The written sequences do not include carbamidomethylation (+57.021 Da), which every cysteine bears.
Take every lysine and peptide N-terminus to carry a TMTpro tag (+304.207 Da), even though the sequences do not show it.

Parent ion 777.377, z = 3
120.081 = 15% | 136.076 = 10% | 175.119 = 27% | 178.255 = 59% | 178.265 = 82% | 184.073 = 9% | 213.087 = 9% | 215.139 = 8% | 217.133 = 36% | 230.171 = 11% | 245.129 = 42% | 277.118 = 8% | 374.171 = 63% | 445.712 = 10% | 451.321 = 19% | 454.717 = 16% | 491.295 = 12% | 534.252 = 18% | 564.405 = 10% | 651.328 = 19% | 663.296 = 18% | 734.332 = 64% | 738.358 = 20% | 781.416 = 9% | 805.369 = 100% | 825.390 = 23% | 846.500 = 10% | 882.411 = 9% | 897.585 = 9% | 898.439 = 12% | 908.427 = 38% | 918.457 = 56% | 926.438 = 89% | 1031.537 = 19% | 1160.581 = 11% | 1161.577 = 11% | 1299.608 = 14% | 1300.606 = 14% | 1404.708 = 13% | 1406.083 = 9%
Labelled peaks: {"175.119": "y1", "534.252": "y4", "663.296": "y5", "734.332": "y6", "805.369": "y7", "918.457": "y8", "1031.537": "y9", "1160.581": "y10", "1404.708": "y12", "491.295": "b1", "651.328": "b2", "738.358": "b3", "825.390": "b4", "926.438": "b5", "1299.608": "b8", "908.427": "b5-H2O", "898.439": "a5", "217.133": "int(PF-CO)", "245.129": "int(PF)", "277.118": "int(FE)", "374.171": "int(PFE)", "120.081": "imm(F)", "1161.577": "y10 iso1", "1300.606": "b8 iso1"}
Possible sequences:
1. WCSSTPFELIAAEETER (fairly confident)
Cleavages seen: 13 of 16
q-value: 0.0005
Protein: Maturin (Mturn, Q8CGA4)
Residues: 13-29
Protein's organism: Mus musculus
Neutral mass: 2329.109 Da
Residues the ladder does not order: P6-F7, E14-E16

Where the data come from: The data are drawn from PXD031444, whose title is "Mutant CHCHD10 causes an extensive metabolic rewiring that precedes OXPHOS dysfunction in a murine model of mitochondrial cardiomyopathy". Biological source: Mus musculus. Recorded for this sample: material: heart. Protein cleavage by trypsin. Instrument: Orbitrap Fusion Lumos; fragmentation: HCD.